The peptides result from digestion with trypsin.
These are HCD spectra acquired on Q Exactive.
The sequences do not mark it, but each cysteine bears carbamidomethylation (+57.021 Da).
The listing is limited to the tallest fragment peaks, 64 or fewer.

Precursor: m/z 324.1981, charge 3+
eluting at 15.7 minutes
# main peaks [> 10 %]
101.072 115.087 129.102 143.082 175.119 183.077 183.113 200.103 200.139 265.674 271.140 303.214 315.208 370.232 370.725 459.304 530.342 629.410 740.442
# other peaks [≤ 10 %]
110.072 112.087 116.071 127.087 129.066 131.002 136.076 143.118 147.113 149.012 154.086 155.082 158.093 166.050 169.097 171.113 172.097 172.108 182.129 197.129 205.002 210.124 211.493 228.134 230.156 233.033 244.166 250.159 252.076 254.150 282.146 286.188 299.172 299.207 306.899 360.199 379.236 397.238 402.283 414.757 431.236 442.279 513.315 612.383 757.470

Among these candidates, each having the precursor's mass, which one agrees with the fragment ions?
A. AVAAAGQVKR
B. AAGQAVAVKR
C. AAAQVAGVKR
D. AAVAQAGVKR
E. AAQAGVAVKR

The answer is C.

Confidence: 99%
Annotated peaks: {"imm Q": 101.07, "imm R-NH3": 112.09, "a_2": 115.09, "internal-AG": 129.07, "b_2": 143.08, "internal-VA-CO": 143.12, "y_1-NH3": 158.09, "internal-VA": 171.11, "internal-AQ-CO": 172.11, "y_1": 175.12, "internal-AQ": 200.10, "internal-QV-CO": 200.14, "internal-QV": 228.13, "y_4 2+": 230.16, "y_5 2+": 265.67, "internal-AAQ": 271.14, "y_2-NH3": 286.19, "internal-AQV": 299.17, "y_2": 303.21, "y_6 2+": 315.21, "y_7-NH3 2+": 370.73, "y_7 2+": 379.24, "y_3": 402.28, "y_8 2+": 414.76, "y_4-NH3": 442.28, "y_4": 459.30, "y_5-NH3": 513.32, "y_5": 530.34, "y_6-NH3": 612.38, "y_6": 629.41, "y_7-NH3": 740.44, "y_7": 757.47}